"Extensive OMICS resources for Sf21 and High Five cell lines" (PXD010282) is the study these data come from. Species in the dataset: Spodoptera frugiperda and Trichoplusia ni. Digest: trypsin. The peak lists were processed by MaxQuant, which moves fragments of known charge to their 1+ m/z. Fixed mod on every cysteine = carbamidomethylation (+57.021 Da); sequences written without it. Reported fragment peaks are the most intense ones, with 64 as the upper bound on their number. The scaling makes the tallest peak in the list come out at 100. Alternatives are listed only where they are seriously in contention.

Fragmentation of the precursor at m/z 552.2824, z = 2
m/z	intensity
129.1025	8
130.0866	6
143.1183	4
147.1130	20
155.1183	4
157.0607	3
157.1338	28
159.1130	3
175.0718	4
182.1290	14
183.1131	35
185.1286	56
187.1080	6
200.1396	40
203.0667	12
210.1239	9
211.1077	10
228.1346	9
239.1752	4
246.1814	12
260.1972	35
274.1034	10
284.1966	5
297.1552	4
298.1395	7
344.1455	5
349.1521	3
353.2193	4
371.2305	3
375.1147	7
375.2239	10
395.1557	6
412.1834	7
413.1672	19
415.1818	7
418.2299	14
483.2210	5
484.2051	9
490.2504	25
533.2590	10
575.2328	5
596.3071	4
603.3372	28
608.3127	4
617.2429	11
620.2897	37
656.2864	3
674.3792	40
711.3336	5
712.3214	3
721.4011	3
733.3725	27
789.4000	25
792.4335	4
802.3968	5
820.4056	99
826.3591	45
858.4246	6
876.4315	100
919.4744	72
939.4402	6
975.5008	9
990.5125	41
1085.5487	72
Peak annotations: y(1)+ = 147.11, y(2)+ = 260.20, y(3)+ = 375.22, y(4)+ = 490.25, y(5)+ = 603.34, y(6)+ = 674.38, y(7)+ = 789.40, y(8)+ = 876.43, y(9)+ = 975.50, b(2)+ = 228.13, y(1)-H2O+ = 129.10, y(1)-NH3+ = 130.09, y(8)-H2O+ = 858.42, b(2)-H2O+ = 210.12, b(2)-NH3+ = 211.11, b(3)-H2O+ = 297.16, b(3)-NH3+ = 298.14, b(4)-H2O+ = 412.18, b(4)-NH3+ = 413.17, b(5)-H2O+ = 483.22, b(5)-NH3+ = 484.21, b(6)-H2O+ = 596.31, b(7)-H2O+ = 711.33, b(7)-NH3+ = 712.32, b(8)-H2O+ = 826.36, b(9)-H2O+ = 939.44, a(2)+ = 200.14, internal-AL-CO = 157.13, internal-VS-CO = 159.11, internal-SD-CO = 175.07, internal-AL = 185.13, internal-VS = 187.11, internal-SD = 203.07, internal-SDA = 274.10, internal-LDD = 344.15, internal-DALD = 415.18
Top hit: QVSDALDDIK
P(correct): 0.99
Runners-up: -
Formula: C46H78N12O19 | Theoretical neutral mass: 1102.5506 Da | Share of listed intensity explained: 55% | Bond coverage: 9 of 9 | Source protein: Lambda-crystallin homolog (LOC113502390, A0A7E5WGB0) | Position in protein: 41-50 | Taxon: Trichoplusia ni | Observed mass: 1102.550 Da | Order not fixed by the main ion series: none